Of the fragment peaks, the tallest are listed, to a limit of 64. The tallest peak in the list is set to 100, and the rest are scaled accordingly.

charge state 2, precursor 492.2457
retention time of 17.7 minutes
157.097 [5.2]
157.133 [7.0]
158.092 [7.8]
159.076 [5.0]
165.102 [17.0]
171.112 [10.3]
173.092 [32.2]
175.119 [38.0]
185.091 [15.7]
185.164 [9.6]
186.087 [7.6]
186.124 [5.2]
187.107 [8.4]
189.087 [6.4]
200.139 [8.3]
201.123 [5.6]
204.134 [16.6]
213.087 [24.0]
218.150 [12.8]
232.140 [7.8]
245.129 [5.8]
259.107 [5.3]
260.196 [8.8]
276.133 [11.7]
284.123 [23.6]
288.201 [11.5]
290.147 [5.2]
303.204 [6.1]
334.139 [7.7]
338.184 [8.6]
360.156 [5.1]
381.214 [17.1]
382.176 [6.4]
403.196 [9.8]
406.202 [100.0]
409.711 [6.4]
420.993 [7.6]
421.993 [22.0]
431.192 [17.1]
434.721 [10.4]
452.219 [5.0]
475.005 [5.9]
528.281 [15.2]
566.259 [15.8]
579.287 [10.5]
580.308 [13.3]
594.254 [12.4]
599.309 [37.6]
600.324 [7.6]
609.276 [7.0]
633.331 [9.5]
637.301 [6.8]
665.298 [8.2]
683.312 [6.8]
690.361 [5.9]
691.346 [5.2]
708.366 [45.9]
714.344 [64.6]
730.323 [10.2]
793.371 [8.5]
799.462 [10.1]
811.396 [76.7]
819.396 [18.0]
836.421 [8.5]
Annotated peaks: 406.20 (y7^2), 811.40 (y7), 714.34 (y6), 173.09 (b2), 284.12 (int APD), 381.21 (y3), 431.19 (int PDAF), 528.28 (y4), 218.15 (y2), 594.25 (int PDAFY), 200.14 (y2-H2O), 334.14 (int DAF), 382.18 (int AFY), 201.12 (y2-NH3)
Suggested sequence: TAPDAFYAK (99%)
Elemental formula: C46H66N10O14; Theoretical neutral mass: 982.4760 Da; Mass error: +0.9 ppm; Share of listed intensity explained: 42%; Cleavages seen: 5 of 8; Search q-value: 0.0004; Residues the ladder does not order: T1-A2, D4-A5, A8-K9

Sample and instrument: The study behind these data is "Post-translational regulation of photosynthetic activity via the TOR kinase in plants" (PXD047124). Sampled organism(s): Nicotiana benthamiana. Sample details: material: leaf; treatment: biotin labelling; time: 2 h; extract: streptavidin enrichment of biotinylated proteins. Digestion enzyme: trypsin. The spectra come from Q Exactive, and fragmentation was by HCD.